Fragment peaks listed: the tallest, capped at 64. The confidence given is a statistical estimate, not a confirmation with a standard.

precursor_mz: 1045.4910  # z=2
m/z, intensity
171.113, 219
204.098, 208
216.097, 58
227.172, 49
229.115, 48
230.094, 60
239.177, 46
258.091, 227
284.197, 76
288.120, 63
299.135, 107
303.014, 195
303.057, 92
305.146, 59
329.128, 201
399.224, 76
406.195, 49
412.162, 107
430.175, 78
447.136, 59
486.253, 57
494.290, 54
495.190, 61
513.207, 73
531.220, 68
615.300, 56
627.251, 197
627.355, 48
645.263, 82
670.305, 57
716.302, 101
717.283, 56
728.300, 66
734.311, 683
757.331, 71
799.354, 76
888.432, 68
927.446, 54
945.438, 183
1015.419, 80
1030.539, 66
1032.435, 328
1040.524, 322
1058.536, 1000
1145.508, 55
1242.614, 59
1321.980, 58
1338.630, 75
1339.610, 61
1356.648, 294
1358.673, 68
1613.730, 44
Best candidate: GLLDSEDSKLPSNPC(+57.02)ATTNA [confident]
Formula: C85H140N24O35S
Explained intensity: 82%
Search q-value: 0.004
Neutral mass: 2088.967 Da
Specificity: one end was not made by the enzyme
Order not shown by the fragments: G1-L2, D7-K9, P11-S12, P14-C15, N19-A20
Peak assignments: 204.10 y2, 305.15 y3, 406.20 y4, 734.31 y7, 1032.44 y10, 1145.51 y11, 171.11 b2, 284.20 b3, 399.22 b4, 486.25 b5, 615.30 b6, 945.44 b9, 1058.54 b10, 1242.61 b12, 1356.65 b13, 1613.73 b15, 288.12 y3-17, 716.30 y7-18, 717.28 y7-17, 1015.42 y10-17, 799.35 b8-18, 927.45 b9-18, 1040.52 b10-18, 1338.63 b13-18, 1030.54 a10, 216.10 internal TN, 230.09 internal PC(+57.02)-28, 258.09 internal PC(+57.02), 299.14 internal PSN, 329.13 internal PC(+57.02)A, 430.18 internal PC(+57.02)AT, 447.14 internal DSED, 531.22 internal PC(+57.02)ATT, 627.25 internal PSNPC(+57.02)A, 645.26 internal PC(+57.02)ATTN

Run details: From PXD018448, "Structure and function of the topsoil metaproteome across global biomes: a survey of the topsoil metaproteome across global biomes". Conditions of this sample: organism: soil microbial community; material: topsoil (0-10 cm, composite); extract: SDS boiling extraction, in-gel tryptic digest. Digest: trypsin. How were the spectra acquired? On Q Exactive, using HCD.